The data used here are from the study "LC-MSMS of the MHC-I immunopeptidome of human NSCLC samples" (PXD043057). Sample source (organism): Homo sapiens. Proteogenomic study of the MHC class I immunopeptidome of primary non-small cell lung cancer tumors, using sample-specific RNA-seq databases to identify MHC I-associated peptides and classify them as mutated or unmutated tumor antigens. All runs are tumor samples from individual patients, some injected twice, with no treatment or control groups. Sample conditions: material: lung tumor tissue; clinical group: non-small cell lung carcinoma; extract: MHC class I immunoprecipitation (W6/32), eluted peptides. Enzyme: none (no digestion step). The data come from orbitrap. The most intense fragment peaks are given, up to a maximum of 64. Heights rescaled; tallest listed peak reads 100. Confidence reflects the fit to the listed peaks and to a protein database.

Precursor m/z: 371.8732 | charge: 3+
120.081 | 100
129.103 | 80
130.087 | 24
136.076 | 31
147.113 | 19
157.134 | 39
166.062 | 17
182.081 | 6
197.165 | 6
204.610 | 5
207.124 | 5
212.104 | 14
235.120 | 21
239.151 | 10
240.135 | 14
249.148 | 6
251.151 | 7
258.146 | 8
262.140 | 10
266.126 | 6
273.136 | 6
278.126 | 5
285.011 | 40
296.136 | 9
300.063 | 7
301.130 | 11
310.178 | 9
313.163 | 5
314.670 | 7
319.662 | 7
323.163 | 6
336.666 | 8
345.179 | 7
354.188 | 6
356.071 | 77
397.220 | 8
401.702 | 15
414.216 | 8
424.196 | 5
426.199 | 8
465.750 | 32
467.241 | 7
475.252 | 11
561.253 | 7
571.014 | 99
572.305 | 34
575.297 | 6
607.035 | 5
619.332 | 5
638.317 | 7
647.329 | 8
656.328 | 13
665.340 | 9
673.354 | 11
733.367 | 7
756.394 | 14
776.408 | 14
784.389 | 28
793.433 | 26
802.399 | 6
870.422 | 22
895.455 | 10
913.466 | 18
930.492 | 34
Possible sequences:
* KIYHPNVDK 80%
* IYKHPQEAK 5%
Fragment annotation under the best match: y1-18 at 129.103, y5 at 572.305, imm(Y) at 136.076, y1-17 at 130.087, y1 at 147.113, y4 at 475.252, y2 at 262.140